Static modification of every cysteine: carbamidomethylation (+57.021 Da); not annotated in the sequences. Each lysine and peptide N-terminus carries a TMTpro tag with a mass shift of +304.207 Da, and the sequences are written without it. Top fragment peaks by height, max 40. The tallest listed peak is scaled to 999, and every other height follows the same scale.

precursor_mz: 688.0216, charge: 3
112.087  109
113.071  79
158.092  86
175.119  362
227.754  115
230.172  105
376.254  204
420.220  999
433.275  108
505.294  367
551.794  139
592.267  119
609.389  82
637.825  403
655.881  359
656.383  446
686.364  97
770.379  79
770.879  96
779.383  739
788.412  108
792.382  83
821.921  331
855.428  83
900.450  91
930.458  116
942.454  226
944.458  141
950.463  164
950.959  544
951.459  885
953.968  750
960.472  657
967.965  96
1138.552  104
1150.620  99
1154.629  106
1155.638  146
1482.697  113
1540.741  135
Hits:
  AEPGEGTRPATVGDSSAR, 99%
PTMs: only the fixed ones | Share of listed intensity explained: 54% | Cleavages seen: 9 of 17 | Protein: Death-inducer obliterator 1 (DIDO1, Q9BTC0) | Protein positions: 1636-1653 | Organism: Homo sapiens | Neutral mass: 2061.043 Da
Ions assigned: 112.087 [immonium R-NH3]; 158.092 [y1-NH3]; 175.119 [y1]; 376.254 [b1]; 420.220 [y4]; 505.294 [b2]; 551.794 [b8++]; 592.267 [y6]; 637.825 [y13++]; 686.364 [b11++]; 770.379 [y16-H2O++]; 770.879 [y16-NH3++]; 779.383 [y16++]; 788.412 [b5]; 792.382 [y8]; 821.921 [b14++]; 900.450 [b16-NH3++]; 942.454 [y10-H2O]; 960.472 [y10]; 1540.741 [y16-NH3]

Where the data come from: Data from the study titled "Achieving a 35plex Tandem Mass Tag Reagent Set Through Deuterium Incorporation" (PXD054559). Origin (species): Homo sapiens. The sample: material: cells. The digest was prepared with trypsin. Peptides were fragmented with HCD.